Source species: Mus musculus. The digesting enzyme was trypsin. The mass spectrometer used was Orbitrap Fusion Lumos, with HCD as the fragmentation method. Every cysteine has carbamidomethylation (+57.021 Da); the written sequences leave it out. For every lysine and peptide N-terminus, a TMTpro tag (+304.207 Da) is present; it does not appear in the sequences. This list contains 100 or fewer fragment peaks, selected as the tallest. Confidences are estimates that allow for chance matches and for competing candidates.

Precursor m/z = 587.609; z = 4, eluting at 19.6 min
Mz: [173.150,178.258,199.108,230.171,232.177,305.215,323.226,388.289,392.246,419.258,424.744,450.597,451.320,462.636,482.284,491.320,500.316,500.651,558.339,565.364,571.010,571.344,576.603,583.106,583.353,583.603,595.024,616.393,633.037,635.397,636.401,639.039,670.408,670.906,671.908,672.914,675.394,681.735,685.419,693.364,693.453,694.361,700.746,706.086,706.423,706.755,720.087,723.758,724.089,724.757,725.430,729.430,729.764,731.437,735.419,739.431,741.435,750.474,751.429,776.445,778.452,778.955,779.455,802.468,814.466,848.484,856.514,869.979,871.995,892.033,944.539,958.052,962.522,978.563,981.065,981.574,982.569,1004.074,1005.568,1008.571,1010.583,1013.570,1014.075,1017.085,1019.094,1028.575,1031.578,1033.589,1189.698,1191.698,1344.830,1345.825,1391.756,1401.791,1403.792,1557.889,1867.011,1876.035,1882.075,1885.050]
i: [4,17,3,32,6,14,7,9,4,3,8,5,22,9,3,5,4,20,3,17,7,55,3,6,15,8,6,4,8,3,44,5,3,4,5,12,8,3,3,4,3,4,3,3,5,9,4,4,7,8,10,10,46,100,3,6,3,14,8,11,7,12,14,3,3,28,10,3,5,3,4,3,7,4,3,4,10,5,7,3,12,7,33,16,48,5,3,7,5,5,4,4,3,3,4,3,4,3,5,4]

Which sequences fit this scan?
SKKENPN(+0.98)ANK
ID confidence: 0.99
Close rivals: n/a

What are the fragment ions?
305.22: tag ion | 392.25: b1 | 424.74: y5(2+) | 451.32: y1 | 462.64: b4(3+) | 500.65: b5(3+) | 565.36: y2 | 571.34: b7(3+) | 583.11: prec-H2O(4+) | 583.35: prec-NH3(4+) | 583.60: prec-NH3(4+) M+1 | 595.02: b8(3+) | 633.04: b9(3+) | 636.40: y3 | 693.45: b4(2+) | 750.47: b5(2+) | 751.43: y4 | 848.48: y5 | 856.51: b7(2+) | 892.03: b8(2+) | 962.52: y6

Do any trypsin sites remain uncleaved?
Total missed: 2 (after K2 and K3).

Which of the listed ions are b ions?
b1, b4, b5, b7, b8 and b9.

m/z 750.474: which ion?
Peak m/z 750.474 -> b5(2+): the first 5 residues (SKKEN), charge 2+.